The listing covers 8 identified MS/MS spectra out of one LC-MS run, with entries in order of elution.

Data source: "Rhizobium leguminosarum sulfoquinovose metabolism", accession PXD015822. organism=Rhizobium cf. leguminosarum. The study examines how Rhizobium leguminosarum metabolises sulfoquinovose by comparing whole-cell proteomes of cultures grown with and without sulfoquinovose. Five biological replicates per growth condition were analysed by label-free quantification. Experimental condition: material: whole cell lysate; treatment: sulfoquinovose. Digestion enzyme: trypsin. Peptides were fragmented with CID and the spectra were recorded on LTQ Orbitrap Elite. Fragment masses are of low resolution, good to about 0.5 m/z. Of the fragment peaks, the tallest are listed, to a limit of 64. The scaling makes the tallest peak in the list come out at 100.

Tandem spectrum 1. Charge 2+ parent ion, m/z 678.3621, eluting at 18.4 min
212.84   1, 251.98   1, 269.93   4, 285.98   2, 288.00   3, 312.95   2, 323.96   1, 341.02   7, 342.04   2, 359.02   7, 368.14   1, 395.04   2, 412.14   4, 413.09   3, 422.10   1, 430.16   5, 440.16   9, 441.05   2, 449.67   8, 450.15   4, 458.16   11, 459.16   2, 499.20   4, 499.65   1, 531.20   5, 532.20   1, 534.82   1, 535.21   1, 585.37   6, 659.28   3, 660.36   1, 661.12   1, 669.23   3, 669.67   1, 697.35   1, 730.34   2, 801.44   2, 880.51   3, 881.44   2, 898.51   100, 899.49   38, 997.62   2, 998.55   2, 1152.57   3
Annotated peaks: 531.20 [y5]; 659.28 [y6 +K]; 730.34 [y7 +A]; 801.44 [y8 +A]; 898.51 [y9 +P]; 449.67 [y9++]; 997.62 [y10 +V]; 499.20 [y10++]; 585.37 [y12++ +TA]; 288.00 [b3 +GET]; 359.02 [b4 +A]; 458.16 [b5 +V]; 880.51 [y9-H2O]; 269.93 [b3-H2O]; 341.02 [b4-H2O]; 440.16 [b5-H2O]; 430.16 [a5]; 441.05 [b5-H2O M+1]; 459.16 [b5 M+1]; 532.20 [y5 M+1]; 660.36 [y6 M+1]; 899.49 [y9 M+1]; 998.55 [y10 M+1]
Best candidate: GETAVPAAKPTEGK - firm
Error: +0.3 ppm | Precursor neutral mass: 1354.710 Da | Residues the ladder does not order: G1-E2, P10-K14

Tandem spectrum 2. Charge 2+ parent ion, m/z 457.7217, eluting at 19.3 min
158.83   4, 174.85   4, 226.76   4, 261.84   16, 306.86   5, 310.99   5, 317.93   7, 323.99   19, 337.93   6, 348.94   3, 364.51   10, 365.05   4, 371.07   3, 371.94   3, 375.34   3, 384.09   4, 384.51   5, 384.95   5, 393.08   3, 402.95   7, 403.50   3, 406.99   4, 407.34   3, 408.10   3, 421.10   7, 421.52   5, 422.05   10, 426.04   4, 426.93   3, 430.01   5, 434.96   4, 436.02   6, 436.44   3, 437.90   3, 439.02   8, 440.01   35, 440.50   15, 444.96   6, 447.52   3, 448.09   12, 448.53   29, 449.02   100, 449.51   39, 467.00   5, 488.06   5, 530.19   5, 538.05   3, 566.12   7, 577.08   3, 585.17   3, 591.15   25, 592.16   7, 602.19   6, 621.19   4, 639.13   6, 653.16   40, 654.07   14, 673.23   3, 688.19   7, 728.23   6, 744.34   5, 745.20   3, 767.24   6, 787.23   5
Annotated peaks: 591.15 [y5]; 728.23 [y6 +H]; 364.51 [y6++]; 323.99 [b2 +WH]; 439.02 [b3 +D]; 538.05 [b4 +V]; 639.13 [b5 +T]; 767.24 [b6 +K]; 421.10 [b3-H2O]; 422.05 [b3-NH3]; 621.19 [b5-H2O]; 449.02 [precursor-H2O++]; 449.51 [precursor-NH3++]; 592.16 [y5 M+1]
Best candidate: WHDVTKE - good
Error: -0.6 ppm | Precursor neutral mass: 913.429 Da | Residues the ladder does not order: none

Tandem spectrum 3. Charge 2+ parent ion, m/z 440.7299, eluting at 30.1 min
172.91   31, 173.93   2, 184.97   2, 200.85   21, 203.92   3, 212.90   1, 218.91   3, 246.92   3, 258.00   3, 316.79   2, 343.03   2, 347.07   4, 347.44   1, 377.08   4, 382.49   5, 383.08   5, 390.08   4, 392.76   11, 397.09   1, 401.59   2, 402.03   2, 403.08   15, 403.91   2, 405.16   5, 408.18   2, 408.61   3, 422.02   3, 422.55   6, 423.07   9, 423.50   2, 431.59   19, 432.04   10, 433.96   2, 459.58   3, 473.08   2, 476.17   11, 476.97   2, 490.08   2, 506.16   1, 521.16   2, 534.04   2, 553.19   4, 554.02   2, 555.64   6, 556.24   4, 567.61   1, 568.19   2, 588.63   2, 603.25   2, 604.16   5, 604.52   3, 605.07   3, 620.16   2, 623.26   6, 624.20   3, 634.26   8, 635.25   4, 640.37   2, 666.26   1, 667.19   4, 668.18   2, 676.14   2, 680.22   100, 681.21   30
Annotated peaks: 347.07 [y3 +TAR]; 476.17 [y4 +E]; 623.26 [y5 +F]; 680.22 [y6 +G]; 200.85 [b2 +SI]; 258.00 [b3 +G]; 405.16 [b4 +F]; 635.25 [b6 +ET]; 172.91 [a2]; 431.59 [precursor-H2O++]; 476.97 [y4 M+1]; 624.20 [y5 M+1]; 681.21 [y6 M+1]
Best candidate: SIGFETAR - firm
Error: +0.2 ppm | Precursor neutral mass: 879.445 Da | Residues the ladder does not order: S1-I2, A7-R8

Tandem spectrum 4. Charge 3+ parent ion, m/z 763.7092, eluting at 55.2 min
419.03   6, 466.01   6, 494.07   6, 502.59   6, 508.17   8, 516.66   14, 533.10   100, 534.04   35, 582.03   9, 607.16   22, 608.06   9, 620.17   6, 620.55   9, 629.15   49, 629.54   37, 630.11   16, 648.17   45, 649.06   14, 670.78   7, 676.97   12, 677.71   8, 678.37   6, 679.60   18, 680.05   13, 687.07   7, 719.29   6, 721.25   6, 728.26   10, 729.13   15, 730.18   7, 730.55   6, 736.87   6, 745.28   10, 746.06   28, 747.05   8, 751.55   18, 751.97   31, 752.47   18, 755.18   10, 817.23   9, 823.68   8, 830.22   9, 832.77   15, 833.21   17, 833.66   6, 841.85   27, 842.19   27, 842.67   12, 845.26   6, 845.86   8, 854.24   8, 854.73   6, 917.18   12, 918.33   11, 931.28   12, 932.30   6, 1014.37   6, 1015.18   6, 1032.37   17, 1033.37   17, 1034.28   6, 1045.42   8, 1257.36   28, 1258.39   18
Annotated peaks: 419.03 [y5]; 582.03 [y6 +Y]; 729.13 [y7 +F]; 830.22 [y8 +T]; 917.18 [y9 +S]; 1045.42 [y10 +Q]; 1257.36 [y12 +PD]; 629.15 [y12++]; 679.60 [y13++ +T]; 736.87 [y14++ +N]; 842.19 [y16++ +PL]; 494.07 [b4]; 607.16 [b5 +L]; 817.23 [b7 +PL]; 931.28 [b8 +N]; 1032.37 [b9 +T]; 516.66 [b9++]; 730.55 [b13++]; 854.24 [b15++ +TF]; 620.17 [y12-H2O++]; 670.78 [y13-H2O++]; 1014.37 [b9-H2O]; 677.71 [b12-H2O++]; 721.25 [b13-H2O++]; 845.26 [b15-H2O++]; 608.06 [b5 M+1]; 932.30 [b8 M+1]; 1258.39 [y12 M+1]
Best candidate: LEHNLPLNTPDQSTFYGGTGK - firm
Error: -0.7 ppm | Precursor neutral mass: 2288.106 Da | Residues the ladder does not order: L1-N4, P6-L7, P10-D11, G17-K21

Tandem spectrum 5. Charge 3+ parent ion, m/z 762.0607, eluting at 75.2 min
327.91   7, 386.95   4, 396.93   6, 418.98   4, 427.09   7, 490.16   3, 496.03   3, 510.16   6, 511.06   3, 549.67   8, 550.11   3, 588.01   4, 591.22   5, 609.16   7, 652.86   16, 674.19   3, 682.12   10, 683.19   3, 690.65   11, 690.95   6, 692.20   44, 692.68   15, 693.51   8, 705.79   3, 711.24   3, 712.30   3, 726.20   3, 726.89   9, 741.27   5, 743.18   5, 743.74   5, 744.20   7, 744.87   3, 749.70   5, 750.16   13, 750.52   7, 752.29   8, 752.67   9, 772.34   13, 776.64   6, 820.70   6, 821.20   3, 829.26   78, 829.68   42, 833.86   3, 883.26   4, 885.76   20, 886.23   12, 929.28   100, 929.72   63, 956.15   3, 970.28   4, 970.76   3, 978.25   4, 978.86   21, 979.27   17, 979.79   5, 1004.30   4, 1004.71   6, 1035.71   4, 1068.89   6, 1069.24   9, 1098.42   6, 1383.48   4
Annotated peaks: 682.12 [y6]; 829.26 [y7 +F]; 1098.42 [y10 +PAT]; 549.67 [y10++]; 1383.48 [y13 +PST]; 692.20 [y13++]; 772.34 [y14++ +C[+57.0215]]; 829.68 [y15++ +N]; 885.76 [y16++ +I]; 929.28 [y17++ +S]; 978.86 [y18++ +V]; 652.86 [y18+++]; 690.65 [y19+++ +I]; 327.91 [b3 +VDI]; 427.09 [b4 +V]; 741.27 [b7 +SIN]; 496.03 [b5-H2O]; 609.16 [b6-H2O]; 883.26 [b8-H2O]; 683.19 [y6 M+1]
Best candidate: VDIVSINC[+57.0215]PSTPATFHLVSAR - good
Error: -3.4 ppm | Precursor neutral mass: 2283.160 Da | Residues the ladder does not order: V1-D2, P9-T11, P12-T14, H16-R21

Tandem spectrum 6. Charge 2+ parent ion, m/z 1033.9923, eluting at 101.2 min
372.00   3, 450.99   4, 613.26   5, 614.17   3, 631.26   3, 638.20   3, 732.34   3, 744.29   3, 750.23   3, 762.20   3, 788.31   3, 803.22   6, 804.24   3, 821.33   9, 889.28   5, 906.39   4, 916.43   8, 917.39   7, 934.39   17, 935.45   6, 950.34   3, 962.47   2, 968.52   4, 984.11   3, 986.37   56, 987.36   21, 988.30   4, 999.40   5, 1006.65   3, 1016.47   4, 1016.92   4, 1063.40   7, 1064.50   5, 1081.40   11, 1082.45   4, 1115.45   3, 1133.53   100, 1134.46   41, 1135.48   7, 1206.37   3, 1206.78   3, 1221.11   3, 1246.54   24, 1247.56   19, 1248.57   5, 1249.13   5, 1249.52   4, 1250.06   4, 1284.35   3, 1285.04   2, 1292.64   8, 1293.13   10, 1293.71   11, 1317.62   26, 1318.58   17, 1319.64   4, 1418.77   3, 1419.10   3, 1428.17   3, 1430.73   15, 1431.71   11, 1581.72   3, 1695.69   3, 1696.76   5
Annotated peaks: 788.31 [y7]; 889.28 [y8 +T]; 986.37 [y9 +P]; 1133.53 [y10 +F]; 1246.54 [y11 +I]; 1317.62 [y12 +A]; 1430.73 [y13 +L]; 450.99 [b4]; 750.23 [b7 +SVL]; 821.33 [b8 +A]; 934.39 [b9 +I]; 1081.40 [b10 +F]; 1695.69 [b16]; 968.52 [y9-H2O]; 1115.45 [y10-H2O]; 732.34 [b7-H2O]; 916.43 [b9-H2O]; 1063.40 [b10-H2O]; 906.39 [a9]; 935.45 [b9 M+1]; 987.36 [y9 M+1]; 1082.45 [b10 M+1]; 1134.46 [y10 M+1]; 1247.56 [y11 M+1]; 1318.58 [y12 M+1]; 1431.71 [y13 M+1]
Best candidate: FMGDSVLAIFPTDADDPQK - firm
Error: +1.6 ppm | Precursor neutral mass: 2065.970 Da | Residues the ladder does not order: F1-D4, S5-V6, D13-D16, P17-K19

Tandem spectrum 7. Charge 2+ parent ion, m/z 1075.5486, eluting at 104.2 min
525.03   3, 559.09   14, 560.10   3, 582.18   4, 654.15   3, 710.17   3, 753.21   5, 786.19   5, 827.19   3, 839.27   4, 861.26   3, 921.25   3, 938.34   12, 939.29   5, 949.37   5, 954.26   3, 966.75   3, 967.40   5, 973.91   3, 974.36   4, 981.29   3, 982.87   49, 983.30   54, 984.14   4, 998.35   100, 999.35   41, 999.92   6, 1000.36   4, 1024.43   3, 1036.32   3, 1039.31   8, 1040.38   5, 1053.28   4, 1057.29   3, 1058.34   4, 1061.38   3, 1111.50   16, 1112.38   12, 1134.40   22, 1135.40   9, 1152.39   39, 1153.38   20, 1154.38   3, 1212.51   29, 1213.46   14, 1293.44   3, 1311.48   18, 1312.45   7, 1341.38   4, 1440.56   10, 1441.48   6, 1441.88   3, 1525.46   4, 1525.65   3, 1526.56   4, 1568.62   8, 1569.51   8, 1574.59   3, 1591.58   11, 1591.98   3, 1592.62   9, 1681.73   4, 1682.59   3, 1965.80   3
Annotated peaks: 559.09 [y4]; 786.19 [y6 +NL]; 998.35 [y8 +PD]; 1111.50 [y9 +L]; 1212.51 [y10 +T]; 1311.48 [y11 +V]; 1440.56 [y12 +E]; 1568.62 [y13 +Q]; 1681.73 [y14 +L]; 983.30 [y16++ +PW]; 582.18 [b5]; 710.17 [b6 +Q]; 839.27 [b7 +E]; 938.34 [b8 +V]; 1039.31 [b9 +T]; 1152.39 [b10 +L]; 1591.58 [b14]; 654.15 [y5-H2O]; 981.29 [y8-NH3]; 1293.44 [y11-H2O]; 921.25 [b8-NH3]; 1134.40 [b10-H2O]; 1574.59 [b14-NH3]; 560.10 [y4 M+1]; 939.29 [b8 M+1]; 999.35 [y8 M+1]; 1040.38 [b9 M+1]; 1112.38 [y9 M+1]; 1153.38 [b10 M+1]; 1213.46 [y10 M+1]; 1312.45 [y11 M+1]; 1441.48 [y12 M+1]; 1569.51 [y13 M+1]; 1682.59 [y14 M+1]
Best candidate: GQPWLQEVTLPDNLPWEK - firm
Error: -0.8 ppm | Precursor neutral mass: 2149.083 Da | Residues the ladder does not order: G1-Q2, P3-W4, P11-D12, N13-L14, P15-K18

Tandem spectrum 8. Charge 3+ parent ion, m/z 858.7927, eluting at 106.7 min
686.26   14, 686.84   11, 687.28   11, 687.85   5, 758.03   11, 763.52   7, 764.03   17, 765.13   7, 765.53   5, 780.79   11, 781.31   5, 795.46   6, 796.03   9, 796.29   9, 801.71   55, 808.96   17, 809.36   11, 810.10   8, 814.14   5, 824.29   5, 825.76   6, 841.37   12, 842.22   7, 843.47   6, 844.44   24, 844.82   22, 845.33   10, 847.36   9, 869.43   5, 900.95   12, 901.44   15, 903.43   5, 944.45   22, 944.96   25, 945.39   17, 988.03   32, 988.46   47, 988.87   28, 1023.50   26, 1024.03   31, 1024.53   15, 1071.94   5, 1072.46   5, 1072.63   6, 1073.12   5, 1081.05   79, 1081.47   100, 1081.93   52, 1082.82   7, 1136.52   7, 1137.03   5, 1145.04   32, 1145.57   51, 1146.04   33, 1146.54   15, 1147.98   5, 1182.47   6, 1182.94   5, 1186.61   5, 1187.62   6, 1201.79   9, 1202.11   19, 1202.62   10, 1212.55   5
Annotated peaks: 903.43 [y8]; 780.79 [y14++]; 808.96 [y15++ +G]; 844.44 [y16++ +A]; 901.44 [y17++ +I]; 944.45 [y18++ +S]; 988.46 [y19++ +S]; 1024.03 [y20++ +A]; 1081.47 [y21++ +D]; 1145.57 [y22++ +Q]; 764.03 [y22+++]; 1202.11 [y23++ +L]; 801.71 [y23+++]; 869.43 [b9-H2O]
Best candidate: TALQDASSIAGLLVTTEAM[+15.9949]IAEKPK - good
Error: -2.3 ppm | Precursor neutral mass: 2573.356 Da | Residues the ladder does not order: T1-A2, L12-E17, A18-K25